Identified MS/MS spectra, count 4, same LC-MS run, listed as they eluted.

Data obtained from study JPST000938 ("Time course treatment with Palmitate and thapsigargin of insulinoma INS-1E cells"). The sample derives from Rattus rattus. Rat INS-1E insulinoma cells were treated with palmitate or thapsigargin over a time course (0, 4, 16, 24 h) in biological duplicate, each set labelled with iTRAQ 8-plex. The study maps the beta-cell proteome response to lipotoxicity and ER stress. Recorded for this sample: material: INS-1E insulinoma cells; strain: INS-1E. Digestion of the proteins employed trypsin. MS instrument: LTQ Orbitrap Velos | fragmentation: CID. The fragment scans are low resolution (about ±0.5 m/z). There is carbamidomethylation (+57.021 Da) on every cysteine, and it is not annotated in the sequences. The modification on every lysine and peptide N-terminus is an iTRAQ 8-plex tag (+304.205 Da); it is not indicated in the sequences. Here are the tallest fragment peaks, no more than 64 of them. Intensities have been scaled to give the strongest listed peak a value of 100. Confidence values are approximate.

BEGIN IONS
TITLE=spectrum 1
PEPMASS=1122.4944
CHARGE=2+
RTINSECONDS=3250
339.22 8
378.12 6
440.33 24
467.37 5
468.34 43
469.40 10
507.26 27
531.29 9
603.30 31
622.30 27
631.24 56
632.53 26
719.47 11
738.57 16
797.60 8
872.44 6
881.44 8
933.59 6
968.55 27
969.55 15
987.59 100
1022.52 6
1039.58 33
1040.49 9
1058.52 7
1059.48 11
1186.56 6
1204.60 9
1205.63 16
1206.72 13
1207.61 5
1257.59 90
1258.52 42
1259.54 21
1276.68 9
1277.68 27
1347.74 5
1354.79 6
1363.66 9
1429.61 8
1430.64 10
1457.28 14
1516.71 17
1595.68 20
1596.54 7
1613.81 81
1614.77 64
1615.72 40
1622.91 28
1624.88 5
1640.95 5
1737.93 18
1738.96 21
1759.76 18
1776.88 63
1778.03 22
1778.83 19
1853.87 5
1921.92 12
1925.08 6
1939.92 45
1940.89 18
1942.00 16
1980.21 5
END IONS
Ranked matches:
#1 YYPSGDAFASGSDDATCR: 0.99
Calculated mass: 2242.9744 Da; Explained intensity: 73%
Matched peaks: 987.59 b6 | 1257.59 y12 | 1613.81 y16 | 1614.77 y16 M+1 | 1776.88 y17 | 631.24 b2 | 468.34 b1 | 1258.52 y12 M+1 | 1039.58 y10 | 603.30 a2 | 1622.91 b13 | 968.55 y9 | 622.30 y5 | 507.26 y4 | 440.33 a1 | 1778.03 y17 M+1 | 1738.96 b14 M+1 | 1595.68 y16-H2O | 1737.93 b14 | 1759.76 y17-NH3 | 1516.71 y15 | 1205.63 b8 | 1206.72 b8 M+1 | 719.47 y6-H2O | 469.40 b1 M+1 | 1276.68 b9 | 1040.49 y10 M+1 | 1363.66 b10 | 1429.61 y14 | 797.60 b4-H2O | 881.44 y8 | 1058.52 b7 | 1596.54 y16-H2O M+1 | 1186.56 y11 | 872.44 b5 | 1022.52 y10-NH3 | 1354.79 y13-H2O

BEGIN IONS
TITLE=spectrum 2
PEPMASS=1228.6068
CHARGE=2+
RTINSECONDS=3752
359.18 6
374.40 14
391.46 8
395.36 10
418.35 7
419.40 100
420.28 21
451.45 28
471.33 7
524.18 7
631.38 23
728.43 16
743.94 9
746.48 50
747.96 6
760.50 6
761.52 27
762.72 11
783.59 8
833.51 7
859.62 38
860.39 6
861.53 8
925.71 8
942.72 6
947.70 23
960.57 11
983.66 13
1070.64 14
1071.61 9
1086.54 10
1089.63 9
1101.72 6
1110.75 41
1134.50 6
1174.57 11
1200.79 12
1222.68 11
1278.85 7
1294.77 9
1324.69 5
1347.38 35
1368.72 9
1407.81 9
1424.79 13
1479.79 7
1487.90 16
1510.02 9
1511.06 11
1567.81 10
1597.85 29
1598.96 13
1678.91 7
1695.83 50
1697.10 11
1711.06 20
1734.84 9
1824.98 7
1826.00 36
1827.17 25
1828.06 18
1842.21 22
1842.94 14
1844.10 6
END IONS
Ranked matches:
#1 NPDDITQEEYGEFYK: 0.99
Calculated mass: 2455.2005 Da; Explained intensity: 64%
Matched peaks: 419.40 b1 | 746.48 b4 | 1695.83 b12 | 1110.75 y6 | 859.62 b5 | 1826.00 y12 | 1597.85 y10 | 451.45 y1 | 761.52 y3 | 1827.17 y12 M+1 | 947.70 y5 | 631.38 b3 | 420.28 b1 M+1 | 1711.06 y11 | 728.43 b4-H2O | 1070.64 b7-H2O | 1842.94 b13 | 1598.96 y10 M+1 | 960.57 b6 | 1222.68 y7-NH3 | 762.72 y3 M+1 | 1368.72 y8 | 391.46 a1 | 1824.98 b13-H2O | 1678.91 b12-NH3 | 1479.79 y9-NH3 | 942.72 b6-H2O | 1844.10 b13 M+1

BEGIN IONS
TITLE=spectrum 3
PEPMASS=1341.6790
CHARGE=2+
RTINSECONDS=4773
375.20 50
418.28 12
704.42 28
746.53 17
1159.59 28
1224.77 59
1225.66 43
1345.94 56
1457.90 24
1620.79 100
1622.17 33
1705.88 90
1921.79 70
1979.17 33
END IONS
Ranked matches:
#1 LQSAENDYINASLVDIEEAQR: 0.90
Calculated mass: 2681.3451 Da; Explained intensity: 49%
Matched peaks: 1620.79 y14 | 1705.88 b13-H2O | 1979.17 y17 | 1159.59 y10 | 704.42 b4 | 1457.90 y13 | 418.28 b1

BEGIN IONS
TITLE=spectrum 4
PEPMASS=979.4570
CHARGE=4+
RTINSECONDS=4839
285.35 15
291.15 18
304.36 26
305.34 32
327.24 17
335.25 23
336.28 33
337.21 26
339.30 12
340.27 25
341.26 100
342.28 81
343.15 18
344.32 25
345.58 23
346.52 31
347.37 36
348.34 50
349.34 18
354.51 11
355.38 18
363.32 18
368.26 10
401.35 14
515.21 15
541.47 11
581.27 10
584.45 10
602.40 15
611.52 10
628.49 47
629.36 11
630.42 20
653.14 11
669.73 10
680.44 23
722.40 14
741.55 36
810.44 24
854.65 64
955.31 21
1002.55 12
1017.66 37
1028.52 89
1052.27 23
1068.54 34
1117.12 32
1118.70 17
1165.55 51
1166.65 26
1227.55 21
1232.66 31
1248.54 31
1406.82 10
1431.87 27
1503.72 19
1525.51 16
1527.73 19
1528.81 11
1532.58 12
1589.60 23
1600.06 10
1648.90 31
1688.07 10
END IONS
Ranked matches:
#1 YDDSQDHFCELDDERSPAAQYVDLLLNPER: 0.90
Calculated mass: 3913.8008 Da; Explained intensity: 26%
Matched peaks: 1028.52 b6 | 854.65 y7 | 1165.55 b7 | 628.49 y5 | 741.55 y6 | 1068.54 y9 | 304.36 y2 | 1166.65 b7 M+1 | 680.44 b3-H2O or y11^2 | 401.35 y3 | 629.36 y5 M+1